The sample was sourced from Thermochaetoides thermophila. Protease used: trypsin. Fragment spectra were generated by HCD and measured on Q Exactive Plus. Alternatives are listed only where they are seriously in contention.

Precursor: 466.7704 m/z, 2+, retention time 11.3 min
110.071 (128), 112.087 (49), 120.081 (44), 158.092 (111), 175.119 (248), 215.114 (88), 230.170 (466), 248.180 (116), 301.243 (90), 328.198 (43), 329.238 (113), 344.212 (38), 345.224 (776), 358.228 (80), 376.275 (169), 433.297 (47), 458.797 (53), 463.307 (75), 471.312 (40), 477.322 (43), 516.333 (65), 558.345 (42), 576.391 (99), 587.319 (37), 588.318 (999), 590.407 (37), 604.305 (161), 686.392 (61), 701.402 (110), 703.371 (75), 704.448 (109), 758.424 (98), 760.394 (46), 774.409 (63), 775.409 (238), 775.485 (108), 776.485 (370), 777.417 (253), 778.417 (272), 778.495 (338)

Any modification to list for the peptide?
Yes. Mods: a TMT 6/10/11-plex tag on the N-terminus.

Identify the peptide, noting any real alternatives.
[+229.1629]-VSGDLGR
Reliability: 0.90
Competing matches: none close

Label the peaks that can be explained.
- y1 +R, 175.119
- y3 +LG, 345.224
- y6 +SGD, 604.305
- b1 +[+229.1629]-V, 329.238
- b4 +SGD, 588.318
- b5 +L, 701.402
- b6 +G, 758.424
- y1-NH3, 158.092
- y2-NH3, 215.114
- y3-NH3, 328.198
- a1, 301.243
- Imm-R-NH3, 112.087
- intact tag, 230.170

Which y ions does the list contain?
y1, y3 and y6.

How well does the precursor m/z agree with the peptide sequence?
Error in ppm: -2.9 (calculated m/z 466.7718).

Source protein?
NADH dehydrogenase (Ubiquinone)-like protein (CTHT_0048740, G0SB35, Chaetomium thermophilum), residues 92 to 98.

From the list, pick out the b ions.
b1, b4, b5 and b6.